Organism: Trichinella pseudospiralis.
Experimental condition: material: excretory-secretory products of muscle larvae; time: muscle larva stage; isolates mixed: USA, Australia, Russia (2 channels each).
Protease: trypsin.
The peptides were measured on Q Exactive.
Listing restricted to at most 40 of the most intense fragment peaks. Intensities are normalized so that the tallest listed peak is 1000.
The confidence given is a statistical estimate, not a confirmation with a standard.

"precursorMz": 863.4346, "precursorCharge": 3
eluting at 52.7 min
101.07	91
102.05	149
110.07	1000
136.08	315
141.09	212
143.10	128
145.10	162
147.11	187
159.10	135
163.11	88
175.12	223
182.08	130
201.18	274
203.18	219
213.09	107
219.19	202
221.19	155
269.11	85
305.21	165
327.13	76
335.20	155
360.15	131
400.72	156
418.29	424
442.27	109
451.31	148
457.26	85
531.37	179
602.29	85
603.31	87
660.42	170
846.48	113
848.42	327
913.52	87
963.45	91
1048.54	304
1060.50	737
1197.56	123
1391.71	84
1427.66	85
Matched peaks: 175.12 [y1 +R]; 602.29 [y4 +YYT]; 848.42 [y6 +FV]; 963.45 [y7 +D]; 1060.50 [y8 +P]; 1197.56 [y9 +H]; 1427.66 [y11 +TE]; 418.29 [b1 +[iTRAQ8plex]-L]; 531.37 [b2 +L]; 660.42 [b3 +E]; 846.48 [b5 +GE]; 1048.54 [b7 +SD]; 1391.71 [b10 +ITE]; 213.09 [int. PD]; 327.13 [int. YY]; 360.15 [int. PDF]; 102.05 [imm E]; 110.07 [imm H]; 136.08 [imm Y]
Top candidate: [iTRAQ8plex]-LLEGESDITEHPDFVYYTR
Assignment confidence: 99%
Chemical formula: C110[13C]7H174N27[15N]O38 | Theoretical neutral mass: 2587.2749 Da | Share of listed intensity explained: 61% | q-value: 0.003 | Precursor neutral mass: 2587.282 Da | Peptide ends: one end was not made by the enzyme | Order taken from the database: G4-E5, S6-D7, T9-E10, F14-V15, Y16-T18